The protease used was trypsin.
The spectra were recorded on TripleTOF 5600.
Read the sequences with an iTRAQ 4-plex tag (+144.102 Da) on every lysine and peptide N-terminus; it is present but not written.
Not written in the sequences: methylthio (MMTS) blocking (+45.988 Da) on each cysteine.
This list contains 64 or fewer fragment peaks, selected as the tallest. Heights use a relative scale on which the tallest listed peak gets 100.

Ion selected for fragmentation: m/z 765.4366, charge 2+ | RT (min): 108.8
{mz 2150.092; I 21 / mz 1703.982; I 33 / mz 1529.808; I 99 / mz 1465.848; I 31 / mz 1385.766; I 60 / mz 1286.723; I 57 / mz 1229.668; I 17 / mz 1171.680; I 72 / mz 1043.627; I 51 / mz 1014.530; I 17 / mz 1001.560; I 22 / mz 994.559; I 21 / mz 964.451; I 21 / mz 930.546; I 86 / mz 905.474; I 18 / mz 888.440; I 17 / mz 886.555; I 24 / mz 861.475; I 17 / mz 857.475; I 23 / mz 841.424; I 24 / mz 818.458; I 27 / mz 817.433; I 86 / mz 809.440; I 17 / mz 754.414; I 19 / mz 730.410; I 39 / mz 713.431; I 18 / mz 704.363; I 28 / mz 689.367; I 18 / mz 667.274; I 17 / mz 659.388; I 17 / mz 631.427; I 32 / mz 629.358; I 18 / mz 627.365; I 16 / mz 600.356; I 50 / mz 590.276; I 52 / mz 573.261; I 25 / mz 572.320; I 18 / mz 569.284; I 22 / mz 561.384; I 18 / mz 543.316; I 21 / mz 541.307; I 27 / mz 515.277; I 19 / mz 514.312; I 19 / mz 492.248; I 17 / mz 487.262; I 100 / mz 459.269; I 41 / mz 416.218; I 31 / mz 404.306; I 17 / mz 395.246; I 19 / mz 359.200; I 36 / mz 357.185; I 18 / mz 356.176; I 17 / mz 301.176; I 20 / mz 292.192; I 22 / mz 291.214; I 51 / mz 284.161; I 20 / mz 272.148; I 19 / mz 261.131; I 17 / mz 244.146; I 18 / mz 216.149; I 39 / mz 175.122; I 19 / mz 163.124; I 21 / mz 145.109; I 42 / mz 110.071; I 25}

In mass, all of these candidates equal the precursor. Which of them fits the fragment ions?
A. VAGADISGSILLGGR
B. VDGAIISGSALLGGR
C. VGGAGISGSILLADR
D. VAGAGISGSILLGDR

Option B.

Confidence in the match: firm
Fragment annotation: 175.122 is y1, 730.410 is y8, 930.546 is y10, 1043.627 is y11, 1171.680 is y13, 1286.723 is y14, 359.200 is b2, 416.218 is b3, 487.262 is b4, 600.356 is b5, 713.431 is b6, 857.475 is b8, 459.269 is a4, 145.109 is tag ion